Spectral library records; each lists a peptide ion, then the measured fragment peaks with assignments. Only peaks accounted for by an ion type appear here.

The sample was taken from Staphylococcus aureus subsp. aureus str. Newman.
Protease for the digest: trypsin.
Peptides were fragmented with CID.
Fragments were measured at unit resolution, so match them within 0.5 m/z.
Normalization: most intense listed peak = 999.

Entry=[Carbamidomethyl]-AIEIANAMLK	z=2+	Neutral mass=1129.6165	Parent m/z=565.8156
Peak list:
214.1:261 (a2)
242.1:148 (b2)
260.2:27 (y2)
343.2:21 (a3)
371.2:196 (b3)
391.2:51 (y3)
462.3:25 (y4)
484.2:151 (b4)
537.3:26 (b5-H2O)
555.1:113 (b5)
576.4:142 (y5)
647.4:291 (y6)
740.5:63 (b7)
760.5:259 (y7)
871.4:98 (b8)
889.5:999 (y8)
1002.6:23 (y9)
Estimated confidence: very likely